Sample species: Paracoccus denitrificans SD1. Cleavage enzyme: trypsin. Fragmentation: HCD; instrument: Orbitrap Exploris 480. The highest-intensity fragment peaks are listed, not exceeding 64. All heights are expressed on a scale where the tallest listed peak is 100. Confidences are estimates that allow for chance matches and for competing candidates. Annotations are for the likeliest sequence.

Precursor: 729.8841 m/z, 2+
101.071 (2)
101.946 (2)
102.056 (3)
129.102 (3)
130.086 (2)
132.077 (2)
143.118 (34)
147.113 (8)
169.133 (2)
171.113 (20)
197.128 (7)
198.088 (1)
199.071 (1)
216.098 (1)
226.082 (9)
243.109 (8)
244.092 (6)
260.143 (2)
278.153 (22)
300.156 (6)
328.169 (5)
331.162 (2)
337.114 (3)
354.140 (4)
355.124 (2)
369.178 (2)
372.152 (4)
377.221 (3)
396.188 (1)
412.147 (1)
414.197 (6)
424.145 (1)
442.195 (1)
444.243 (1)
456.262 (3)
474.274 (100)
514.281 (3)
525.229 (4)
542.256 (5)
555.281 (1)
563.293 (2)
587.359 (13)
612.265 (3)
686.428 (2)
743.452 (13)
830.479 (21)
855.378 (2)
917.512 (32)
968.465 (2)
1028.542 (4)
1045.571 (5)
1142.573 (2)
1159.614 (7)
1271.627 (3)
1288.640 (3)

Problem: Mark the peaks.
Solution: 101.071: imm. Q; 102.056: imm. E; 129.102: y1-H2O; 130.086: y1-NH3; 143.118: a2; 147.113: y1; 169.133: internal PV-CO; 171.113: b2; 197.128: internal PV; 198.088: internal QS-H2O; 216.098: internal QS; 226.082: internal EN-H2O; 243.109: internal NQ; 244.092: internal EN; 260.143: y2-H2O; 278.153: y2; 300.156: b3; 328.169: internal PVM; 331.162: internal SSGV; 354.140: internal ENQ-H2O; 372.152: internal ENQ; 377.221: y3; 396.188: b4-H2O; 414.197: b4; 456.262: y4-H2O; 474.274: y4; 514.281: y10-H2O^2; 525.229: b5-NH3; 542.256: b5; 587.359: y5; 612.265: b6-NH3; 686.428: y6; 743.452: y7; 830.479: y8; 855.378: b9-NH3; 917.512: y9; 968.465: b10-NH3; 1028.542: y10-NH3; 1045.571: y10; 1159.614: y11; 1271.627: y12-NH3

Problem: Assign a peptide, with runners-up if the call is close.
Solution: GIENQSSGVIPVMK
ID confidence: 0.99

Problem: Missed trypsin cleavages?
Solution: Missed sites: 0.

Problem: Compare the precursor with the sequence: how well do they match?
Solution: m/z calculated: 729.8847. Resulting error: -0.8 ppm.

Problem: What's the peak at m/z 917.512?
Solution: The peak at m/z 917.512 is y9: the last 9 residues (SSGVIPVMK), charge 1+.